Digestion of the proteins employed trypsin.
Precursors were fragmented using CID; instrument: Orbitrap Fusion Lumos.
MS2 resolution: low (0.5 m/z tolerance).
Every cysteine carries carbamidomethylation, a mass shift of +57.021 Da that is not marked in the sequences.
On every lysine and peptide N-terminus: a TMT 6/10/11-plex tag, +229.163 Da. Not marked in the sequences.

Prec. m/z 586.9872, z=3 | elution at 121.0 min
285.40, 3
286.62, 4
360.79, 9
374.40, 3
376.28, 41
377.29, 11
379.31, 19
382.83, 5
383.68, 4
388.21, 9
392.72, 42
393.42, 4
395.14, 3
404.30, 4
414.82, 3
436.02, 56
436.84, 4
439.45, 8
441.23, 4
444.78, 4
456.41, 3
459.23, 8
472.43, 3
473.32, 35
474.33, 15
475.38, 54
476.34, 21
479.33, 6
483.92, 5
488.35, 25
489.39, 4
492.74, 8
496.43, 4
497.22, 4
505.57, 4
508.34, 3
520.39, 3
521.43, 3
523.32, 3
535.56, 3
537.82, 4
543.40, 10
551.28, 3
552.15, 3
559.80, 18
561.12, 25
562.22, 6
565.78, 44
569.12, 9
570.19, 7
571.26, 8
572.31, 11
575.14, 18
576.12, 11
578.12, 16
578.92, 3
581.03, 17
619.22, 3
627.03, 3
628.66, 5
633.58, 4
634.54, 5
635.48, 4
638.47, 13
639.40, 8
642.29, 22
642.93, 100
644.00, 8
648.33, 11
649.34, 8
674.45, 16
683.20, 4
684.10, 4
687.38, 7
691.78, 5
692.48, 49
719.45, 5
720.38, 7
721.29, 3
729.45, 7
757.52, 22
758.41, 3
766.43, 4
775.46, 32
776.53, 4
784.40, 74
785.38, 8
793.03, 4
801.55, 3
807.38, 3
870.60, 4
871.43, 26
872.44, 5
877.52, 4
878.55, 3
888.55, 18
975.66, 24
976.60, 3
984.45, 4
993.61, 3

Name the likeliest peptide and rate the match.
LLSMTLSPDLHM[Oxidation]R
Reliability: 99%

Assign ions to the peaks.
y(6)^2 (392.72) | b(6)-18^2 or y(7)^2 (436.02) | y(3)-18 (441.23) | b(2) (456.41) | y(3) (459.23) | y(12)^3 (473.32) | b(7)^2 (488.35) | y(8)^2 (492.74) | b(3) or y(9)^2 (543.40) | y(4) (572.31) | parent-18^3 (581.03) | b(4) (674.45) | y(5) (687.38) | b(11)^2 (719.45) | b(5)-18 (757.52) | b(5)-18 isotope (758.41) | b(5) (775.46) | b(5) isotope (776.53) | y(6) (784.40) | y(6) isotope (785.38) | y(7) (871.43) | y(7) isotope (872.44) | b(6) (888.55) | b(7) (975.66) | b(7) isotope (976.60) | y(8) (984.45)

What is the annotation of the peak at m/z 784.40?
That peak, m/z 784.40, is y(6): the last 6 residues (PDLHMR), charge 1+.

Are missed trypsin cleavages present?
Zero missed sites.